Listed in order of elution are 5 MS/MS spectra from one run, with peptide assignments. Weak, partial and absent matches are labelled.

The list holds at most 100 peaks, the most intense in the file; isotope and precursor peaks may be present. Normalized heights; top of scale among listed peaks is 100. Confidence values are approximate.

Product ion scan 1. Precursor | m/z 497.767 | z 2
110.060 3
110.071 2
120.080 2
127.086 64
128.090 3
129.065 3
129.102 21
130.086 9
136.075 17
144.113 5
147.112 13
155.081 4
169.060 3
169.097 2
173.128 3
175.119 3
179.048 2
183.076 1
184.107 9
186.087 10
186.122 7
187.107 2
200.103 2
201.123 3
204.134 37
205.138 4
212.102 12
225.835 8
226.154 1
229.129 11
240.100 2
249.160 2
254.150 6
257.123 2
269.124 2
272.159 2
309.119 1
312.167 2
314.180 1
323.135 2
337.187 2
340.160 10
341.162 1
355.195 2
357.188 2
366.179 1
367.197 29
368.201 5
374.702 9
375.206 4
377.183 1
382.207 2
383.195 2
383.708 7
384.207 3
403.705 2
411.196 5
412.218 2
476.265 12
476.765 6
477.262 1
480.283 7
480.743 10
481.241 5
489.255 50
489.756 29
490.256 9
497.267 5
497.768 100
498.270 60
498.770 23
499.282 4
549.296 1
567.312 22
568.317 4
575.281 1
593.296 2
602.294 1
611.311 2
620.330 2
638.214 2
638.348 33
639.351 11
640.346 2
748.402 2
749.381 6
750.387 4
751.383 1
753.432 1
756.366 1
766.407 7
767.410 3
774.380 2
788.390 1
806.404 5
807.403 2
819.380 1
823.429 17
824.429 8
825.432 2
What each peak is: 147.112 [y1]; 204.134 [y2]; 367.197 [y3]; 480.283 [y4]; 567.312 [y5]; 638.348 [y6]; 766.407 [y7]; 383.708 [y7^2]; 823.429 [y8]; 412.218 [y8^2]; 229.129 [b2]; 357.188 [b3]; 129.102 [y1-H2O]; 130.086 [y1-NH3]; 186.122 [y2-H2O]; 187.107 [y2-NH3]; 748.402 [y7-H2O]; 749.381 [y7-NH3]; 374.702 [y7-H2O^2]; 806.404 [y8-NH3]; 403.705 [y8-NH3^2]; 212.102 [b2-NH3]; 340.160 [b3-NH3]; 411.196 [b4-NH3]; 611.311 [b6-NH3]; 774.380 [b7-NH3]; 144.113 [a1]; 489.255 [p-NH3^2]; 497.768 [p^2]; 173.128 [int SL-CO]; 186.087 [int GQ]; 200.103 [int QA]; 201.123 [int SL]; 254.150 [int ASL-H2O]; 257.123 [int GQA]; 272.159 [int ASL]; 136.075 [immonium Y]; 205.138 [y2 iso1]; 341.162 [b3-NH3 iso1]; 368.201 [y3 iso1]; 375.206 [y7-H2O^2 iso1]; 384.207 [y7^2 iso1]; 489.756 [p-NH3^2 iso1]; 490.256 [p-NH3^2 iso2]; 498.270 [p^2 iso1]; 498.770 [p^2 iso2]; 568.317 [y5 iso1]; 639.351 [y6 iso1]; 750.387 [y7-NH3 iso1]; 751.383 [y7-NH3 iso2]; 767.410 [y7 iso1]; 807.403 [y8-NH3 iso1]; 824.429 [y8 iso1]; 825.432 [y8 iso2]
Suggested sequence: (carb)-KGQASLYGK - 50%; K(carb)GQASLYGK - 40%

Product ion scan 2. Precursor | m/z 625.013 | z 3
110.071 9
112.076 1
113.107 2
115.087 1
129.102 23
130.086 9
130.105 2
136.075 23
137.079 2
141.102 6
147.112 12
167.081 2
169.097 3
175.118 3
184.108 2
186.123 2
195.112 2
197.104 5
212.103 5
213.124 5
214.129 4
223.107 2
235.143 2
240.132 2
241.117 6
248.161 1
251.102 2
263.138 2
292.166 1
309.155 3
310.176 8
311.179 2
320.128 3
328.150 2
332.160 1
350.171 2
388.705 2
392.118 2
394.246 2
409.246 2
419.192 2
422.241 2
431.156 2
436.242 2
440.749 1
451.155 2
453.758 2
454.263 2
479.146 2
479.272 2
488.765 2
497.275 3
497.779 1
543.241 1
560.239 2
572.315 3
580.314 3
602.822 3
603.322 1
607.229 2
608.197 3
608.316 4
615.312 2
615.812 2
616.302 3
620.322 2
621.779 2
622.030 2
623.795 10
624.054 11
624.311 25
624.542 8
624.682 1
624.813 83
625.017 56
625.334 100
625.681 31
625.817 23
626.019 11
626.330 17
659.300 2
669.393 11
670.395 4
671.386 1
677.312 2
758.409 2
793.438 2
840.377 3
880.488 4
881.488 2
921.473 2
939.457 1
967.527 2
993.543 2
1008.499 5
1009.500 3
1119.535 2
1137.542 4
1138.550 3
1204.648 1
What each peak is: 147.112 [y1]; 248.161 [y2]; 669.393 [y6]; 880.488 [y8]; 440.749 [y8^2]; 967.527 [y9]; 479.272 [b5]; 608.316 [b6]; 793.438 [b7]; 453.758 [b8^2]; 993.543 [b9]; 497.275 [b9^2]; 1204.648 [b11]; 602.822 [b11^2]; 129.102 [y1-H2O]; 130.086 [y1-NH3]; 197.104 [b2-NH3]; 388.705 [b7-NH3^2]; 488.765 [b9-NH3^2]; 625.017 [p^3]; 309.155 [int PNP]; 422.241 [int PPNL]; 130.105 [y1-H2O iso1]; 454.263 [b8^2 iso1]; 497.779 [b9^2 iso1]; 603.322 [b11^2 iso1]; 670.395 [y6 iso1]; 881.488 [y8 iso1]
Suggested sequence: GRPPAEK(cam)LSPNPPNLTK - 75%; something else - 25%

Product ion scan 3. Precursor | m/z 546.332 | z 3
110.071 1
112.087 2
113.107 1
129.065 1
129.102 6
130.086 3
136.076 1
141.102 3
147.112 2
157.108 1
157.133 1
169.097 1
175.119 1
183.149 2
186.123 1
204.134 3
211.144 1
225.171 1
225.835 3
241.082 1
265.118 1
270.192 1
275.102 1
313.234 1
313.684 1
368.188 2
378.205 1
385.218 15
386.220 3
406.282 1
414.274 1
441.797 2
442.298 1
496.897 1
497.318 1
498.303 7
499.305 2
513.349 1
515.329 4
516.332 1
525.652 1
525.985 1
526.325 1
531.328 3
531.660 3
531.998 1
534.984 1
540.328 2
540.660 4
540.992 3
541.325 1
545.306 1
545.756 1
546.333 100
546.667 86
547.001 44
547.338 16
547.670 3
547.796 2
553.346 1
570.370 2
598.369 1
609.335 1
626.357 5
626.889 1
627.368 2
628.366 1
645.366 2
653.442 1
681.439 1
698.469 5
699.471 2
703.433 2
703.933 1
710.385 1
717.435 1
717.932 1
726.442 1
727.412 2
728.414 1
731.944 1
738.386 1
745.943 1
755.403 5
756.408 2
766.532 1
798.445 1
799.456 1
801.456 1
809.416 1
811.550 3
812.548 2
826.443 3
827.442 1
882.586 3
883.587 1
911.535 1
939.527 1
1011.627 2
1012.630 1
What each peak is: 147.112 [y1]; 513.349 [y4]; 698.469 [y5]; 811.550 [y6]; 406.282 [y6^2]; 882.586 [y7]; 441.797 [y7^2]; 1011.627 [y8]; 626.889 [y10^2]; 270.192 [b2]; 385.218 [b3]; 498.303 [b4]; 626.357 [b5]; 313.684 [b5^2]; 755.403 [b6]; 378.205 [b6^2]; 826.443 [b7]; 939.527 [b8]; 745.943 [b12^2]; 129.102 [y1-H2O]; 130.086 [y1-NH3]; 681.439 [y5-NH3]; 497.318 [y8-H2O^2]; 731.944 [y12-H2O^2]; 368.188 [b3-NH3]; 609.335 [b5-NH3]; 809.416 [b7-NH3]; 598.369 [a5]; 727.412 [a6]; 798.445 [a7]; 911.535 [a8]; 540.328 [p-H2O^3]; 540.660 [p-NH3^3]; 546.333 [p^3]; 183.149 [int PI-CO]; 211.144 [int PI]; 112.087 [immonium R-NH3]; 386.220 [b3 iso1]; 442.298 [y7^2 iso1]; 499.305 [b4 iso1]; 540.992 [p-NH3^3 iso1]; 541.325 [p-NH3^3 iso2]; 546.667 [p^3 iso1]; 547.001 [p^3 iso2]; 547.338 [p^3 iso3]; 699.471 [y5 iso1]; 728.414 [a6 iso1]; 756.408 [b6 iso1]; 799.456 [a7 iso1]; 812.548 [y6 iso1]; 827.442 [b7 iso1]; 883.587 [y7 iso1]; 1012.630 [y8 iso1]
Suggested sequence: RLDIQEALK(cam)RPIK - 65%; something else - 35%

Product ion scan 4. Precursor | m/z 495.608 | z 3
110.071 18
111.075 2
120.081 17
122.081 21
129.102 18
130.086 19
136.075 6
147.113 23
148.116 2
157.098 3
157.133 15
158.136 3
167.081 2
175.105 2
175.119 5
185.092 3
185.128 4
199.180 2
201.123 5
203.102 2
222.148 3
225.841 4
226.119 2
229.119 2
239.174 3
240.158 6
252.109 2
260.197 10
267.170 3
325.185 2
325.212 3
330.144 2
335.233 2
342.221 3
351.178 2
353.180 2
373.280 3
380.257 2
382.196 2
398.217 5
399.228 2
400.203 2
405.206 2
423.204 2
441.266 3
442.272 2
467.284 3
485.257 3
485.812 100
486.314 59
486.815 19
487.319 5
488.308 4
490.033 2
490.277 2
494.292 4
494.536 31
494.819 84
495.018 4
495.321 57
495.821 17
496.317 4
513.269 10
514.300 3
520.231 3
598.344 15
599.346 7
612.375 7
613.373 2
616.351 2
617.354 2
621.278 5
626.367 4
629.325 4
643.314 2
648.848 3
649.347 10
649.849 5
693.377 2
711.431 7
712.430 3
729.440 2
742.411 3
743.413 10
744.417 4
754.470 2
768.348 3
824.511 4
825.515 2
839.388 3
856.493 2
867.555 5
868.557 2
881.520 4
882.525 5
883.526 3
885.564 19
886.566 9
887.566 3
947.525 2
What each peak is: 147.113 [y1]; 260.197 [y2]; 612.375 [y6]; 743.413 [y7]; 856.493 [y8]; 693.377 [y13^2]; 629.325 [b6]; 742.411 [b7]; 129.102 [y1-H2O]; 130.086 [y1-NH3]; 325.185 [b3-H2O]; 148.116 [y1 iso1]; 613.373 [y6 iso1]; 744.417 [y7 iso1]
Suggested sequence: VDKQSALMVN(-nh3)GVLK - 35%; something else - 65%

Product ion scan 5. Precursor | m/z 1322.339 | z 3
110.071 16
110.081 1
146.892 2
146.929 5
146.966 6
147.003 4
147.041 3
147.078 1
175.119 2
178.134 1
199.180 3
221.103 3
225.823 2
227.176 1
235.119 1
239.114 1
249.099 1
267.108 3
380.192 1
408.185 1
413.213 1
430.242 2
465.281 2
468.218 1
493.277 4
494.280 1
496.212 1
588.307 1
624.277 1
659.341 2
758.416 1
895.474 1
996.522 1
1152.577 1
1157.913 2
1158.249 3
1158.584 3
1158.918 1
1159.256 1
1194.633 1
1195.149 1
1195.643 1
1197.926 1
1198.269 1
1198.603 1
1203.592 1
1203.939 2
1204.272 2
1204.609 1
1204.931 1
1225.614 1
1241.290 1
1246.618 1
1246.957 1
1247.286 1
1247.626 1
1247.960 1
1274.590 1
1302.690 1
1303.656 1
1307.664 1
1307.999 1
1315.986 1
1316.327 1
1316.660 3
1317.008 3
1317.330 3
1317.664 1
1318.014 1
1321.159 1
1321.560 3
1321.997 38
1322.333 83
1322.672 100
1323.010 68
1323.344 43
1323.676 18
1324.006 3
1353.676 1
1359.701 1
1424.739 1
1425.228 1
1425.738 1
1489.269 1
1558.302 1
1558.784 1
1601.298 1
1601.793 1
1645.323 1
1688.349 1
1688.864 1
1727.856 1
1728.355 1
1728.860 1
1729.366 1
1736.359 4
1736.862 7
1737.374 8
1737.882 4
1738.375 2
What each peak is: 175.119 [y1]; 430.242 [y4]; 588.307 [y6]; 659.341 [y7]; 758.416 [y8]; 895.474 [y9]; 996.522 [y10]; 1225.614 [y12]; 1353.676 [y13]; 1194.633 [y22^2]; 1302.690 [y24^2]; 1424.739 [y26^2]; 1736.359 [y32^2]; 1246.618 [y34^3]; 227.176 [b2]; 493.277 [b4]; 413.213 [y4-NH3]; 1727.856 [y32-NH3^2]; 199.180 [a2]; 465.281 [a4]; 1315.986 [p-H2O^3]; 380.192 [int IEH]; 468.218 [int TQTH]; 496.212 [int PSSSH]; 624.277 [int PSSSHQ]; 110.071 [immonium H]; 494.280 [b4 iso1]; 1246.957 [y34^3 iso1]; 1247.286 [y34^3 iso2]; 1247.626 [y34^3 iso3]; 1316.327 [p-H2O^3 iso1]; 1316.660 [p-H2O^3 iso2]; 1728.355 [y32-NH3^2 iso1]; 1728.860 [y32-NH3^2 iso2]; 1729.366 [y32-NH3^2 iso3]; 1736.862 [y32^2 iso1]; 1737.374 [y32^2 iso2]; 1737.882 [y32^2 iso3]
Suggested sequence: LIEHPSSSHQMLSEIRPQAIEQVQTQTHVASAPASR picked at isotope +1 - 99%

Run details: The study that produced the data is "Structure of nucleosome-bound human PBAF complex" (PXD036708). This one is from Homo sapiens. Structural study of the recombinant 13-subunit human PBAF chromatin remodeling complex bound to an in vitro acetylated nucleosome in the ADP-BeF3 state. Cross-linking mass spectrometry of the PBAF-nucleosome complex supported cryo-EM model building; the three runs are repeat injections of one cross-linked sample. Recorded for this sample: strain: Expi293F; material: purified recombinant PBAF complex bound to acetylated nucleosome; treatment: DSS cross-linking with ADP-BeF3. The digesting enzyme was trypsin. Tandem mass spectra were obtained on Q Exactive by means of HCD fragmentation.